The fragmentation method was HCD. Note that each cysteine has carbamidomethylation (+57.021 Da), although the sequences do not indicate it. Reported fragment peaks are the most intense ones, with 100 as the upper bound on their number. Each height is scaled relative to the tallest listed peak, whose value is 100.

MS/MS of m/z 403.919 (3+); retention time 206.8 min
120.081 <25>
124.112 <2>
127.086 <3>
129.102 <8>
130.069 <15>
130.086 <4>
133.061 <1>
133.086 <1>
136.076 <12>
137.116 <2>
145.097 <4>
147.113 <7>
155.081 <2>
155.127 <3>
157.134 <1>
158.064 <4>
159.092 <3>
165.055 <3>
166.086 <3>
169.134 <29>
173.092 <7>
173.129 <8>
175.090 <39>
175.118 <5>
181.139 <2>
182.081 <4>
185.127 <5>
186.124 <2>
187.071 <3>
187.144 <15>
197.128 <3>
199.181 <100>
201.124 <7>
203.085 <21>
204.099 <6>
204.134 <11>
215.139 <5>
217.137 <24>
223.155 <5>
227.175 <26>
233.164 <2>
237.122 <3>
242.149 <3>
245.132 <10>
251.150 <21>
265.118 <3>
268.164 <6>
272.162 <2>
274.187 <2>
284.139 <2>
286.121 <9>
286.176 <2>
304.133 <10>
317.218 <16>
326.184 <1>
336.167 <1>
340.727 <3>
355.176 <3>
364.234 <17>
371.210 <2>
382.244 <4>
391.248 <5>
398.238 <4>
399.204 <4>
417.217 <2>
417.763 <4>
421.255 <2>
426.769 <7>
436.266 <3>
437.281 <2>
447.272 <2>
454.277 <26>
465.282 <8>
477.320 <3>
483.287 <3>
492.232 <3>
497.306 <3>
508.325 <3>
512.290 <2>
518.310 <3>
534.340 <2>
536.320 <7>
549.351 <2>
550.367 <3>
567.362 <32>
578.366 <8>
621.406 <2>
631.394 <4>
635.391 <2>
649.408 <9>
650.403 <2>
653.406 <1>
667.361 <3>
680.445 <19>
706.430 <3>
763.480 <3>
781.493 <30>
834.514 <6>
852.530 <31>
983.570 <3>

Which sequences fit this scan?
1) LLMATILHLGK: very high

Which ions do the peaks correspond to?
  129.102 y1-H2O
  130.086 y1-NH3
  145.097 AT-CO internal
  147.113 y1
  155.081 AT-H2O internal
  173.092 AT internal
  175.090 MA-CO internal
  186.124 y2-H2O
  187.144 TI-CO internal
  197.128 TI-H2O internal
  199.181 a2
  203.085 MA internal
  204.134 y2
  215.139 TI internal
  217.137 LM-CO internal
  223.155 LH-CO internal
  227.175 b2
  245.132 LM internal
  251.150 LH internal
  268.164 ATI-H2O internal
  286.121 MAT-H2O internal
  286.176 ATI internal
  304.133 MAT internal
  317.218 y3
  340.727 y6++
  364.234 ILH internal
  382.244 y7-H2O++
  391.248 y7++
  417.217 LMAT internal
  417.763 y8-H2O++
  421.255 LHLG internal
  426.769 y8++
  436.266 y4-H2O
  447.272 b8++
  454.277 y4
  465.282 TILH internal
  477.320 ILHL internal
  483.287 y9-H2O++
  512.290 b5-H2O
  567.362 y5
  680.445 y6
  763.480 y7-H2O
  781.493 y7
  834.514 y8-H2O
  852.530 y8
  983.570 y9

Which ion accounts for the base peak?
The ion a2 accounts for m/z 199.181: the first 2 residues (LL), charge 1+, minus CO.

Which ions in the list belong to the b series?
b2 and b8.